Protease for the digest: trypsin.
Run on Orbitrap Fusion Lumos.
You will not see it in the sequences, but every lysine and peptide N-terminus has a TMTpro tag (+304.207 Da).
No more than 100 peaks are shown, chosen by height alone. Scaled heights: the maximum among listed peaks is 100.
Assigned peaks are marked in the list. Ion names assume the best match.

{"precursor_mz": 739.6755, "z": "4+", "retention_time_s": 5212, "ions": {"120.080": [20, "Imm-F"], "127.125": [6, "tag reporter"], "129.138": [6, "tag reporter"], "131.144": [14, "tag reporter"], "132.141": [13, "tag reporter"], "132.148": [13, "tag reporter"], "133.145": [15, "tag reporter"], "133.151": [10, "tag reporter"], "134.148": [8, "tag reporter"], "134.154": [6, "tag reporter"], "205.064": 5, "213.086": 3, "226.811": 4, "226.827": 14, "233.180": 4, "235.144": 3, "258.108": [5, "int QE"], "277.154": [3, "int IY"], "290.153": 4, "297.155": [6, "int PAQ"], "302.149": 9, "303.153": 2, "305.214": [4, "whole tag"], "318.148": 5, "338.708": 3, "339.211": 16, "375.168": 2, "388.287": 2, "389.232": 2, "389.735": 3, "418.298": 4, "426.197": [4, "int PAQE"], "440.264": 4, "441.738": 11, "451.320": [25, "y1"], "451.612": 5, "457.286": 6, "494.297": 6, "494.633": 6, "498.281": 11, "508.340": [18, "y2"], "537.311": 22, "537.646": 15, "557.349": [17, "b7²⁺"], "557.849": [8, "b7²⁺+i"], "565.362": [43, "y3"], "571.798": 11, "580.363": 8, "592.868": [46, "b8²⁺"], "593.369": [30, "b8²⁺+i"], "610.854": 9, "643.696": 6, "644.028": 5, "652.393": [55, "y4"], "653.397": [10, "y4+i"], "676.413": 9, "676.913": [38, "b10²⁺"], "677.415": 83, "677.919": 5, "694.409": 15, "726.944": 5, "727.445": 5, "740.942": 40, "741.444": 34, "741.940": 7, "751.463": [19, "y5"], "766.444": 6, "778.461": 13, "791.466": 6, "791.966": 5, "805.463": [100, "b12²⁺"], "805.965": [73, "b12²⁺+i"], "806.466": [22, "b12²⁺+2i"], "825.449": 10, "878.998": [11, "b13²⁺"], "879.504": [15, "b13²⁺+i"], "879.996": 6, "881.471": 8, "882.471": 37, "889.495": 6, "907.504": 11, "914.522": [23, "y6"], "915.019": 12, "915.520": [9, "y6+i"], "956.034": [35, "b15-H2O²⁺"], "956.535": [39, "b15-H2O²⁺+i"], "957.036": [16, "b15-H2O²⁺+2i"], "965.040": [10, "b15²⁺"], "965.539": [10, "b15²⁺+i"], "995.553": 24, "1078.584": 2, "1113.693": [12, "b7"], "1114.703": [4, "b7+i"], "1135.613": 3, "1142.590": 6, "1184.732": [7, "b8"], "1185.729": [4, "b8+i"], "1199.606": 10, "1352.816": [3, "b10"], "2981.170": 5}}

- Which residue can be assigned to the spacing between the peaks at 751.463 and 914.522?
  Gap: 163.059 | Match: tyrosine (Y) | Residue mass: 163.063

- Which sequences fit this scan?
  1. RLPTIIDAPAQEFATIYVSGGK: 99%

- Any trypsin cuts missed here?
  Uncut after R1; total 1.